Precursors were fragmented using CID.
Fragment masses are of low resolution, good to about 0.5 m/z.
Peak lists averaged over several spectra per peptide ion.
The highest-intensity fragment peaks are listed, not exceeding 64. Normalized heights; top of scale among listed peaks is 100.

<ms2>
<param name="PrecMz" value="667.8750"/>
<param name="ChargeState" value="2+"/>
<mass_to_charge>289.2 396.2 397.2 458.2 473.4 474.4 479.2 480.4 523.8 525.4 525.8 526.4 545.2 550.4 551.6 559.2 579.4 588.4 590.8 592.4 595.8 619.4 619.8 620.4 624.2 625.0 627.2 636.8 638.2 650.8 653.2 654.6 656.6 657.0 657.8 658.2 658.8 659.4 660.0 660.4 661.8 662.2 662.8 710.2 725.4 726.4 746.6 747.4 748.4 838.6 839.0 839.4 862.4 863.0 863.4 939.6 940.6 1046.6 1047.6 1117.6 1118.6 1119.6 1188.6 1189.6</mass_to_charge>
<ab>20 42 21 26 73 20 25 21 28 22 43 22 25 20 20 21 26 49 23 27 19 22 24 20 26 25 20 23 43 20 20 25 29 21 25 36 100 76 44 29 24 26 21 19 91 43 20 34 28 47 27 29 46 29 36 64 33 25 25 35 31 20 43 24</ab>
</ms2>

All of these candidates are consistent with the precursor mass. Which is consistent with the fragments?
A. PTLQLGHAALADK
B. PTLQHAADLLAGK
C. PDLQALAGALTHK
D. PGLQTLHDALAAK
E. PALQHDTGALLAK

Option: D; peptide: PGLQTLHDALAAK.

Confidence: 0.99
What each peak is:
658.8  prec-H2O^2
725.4  y7
473.4  y5
939.6  y9
588.4  y6
838.6  y8
862.4  b8
726.4  y7 isotope
1188.6  b12
396.2  b4
1117.6  b11
747.4  b7
940.6  y9 isotope
1118.6  b11 isotope
592.4  b6-H2O
1046.6  b10
479.2  b5-H2O
1189.6  b12 isotope
590.8  y11^2
619.4  y12^2
474.4  y5 isotope
289.2  y3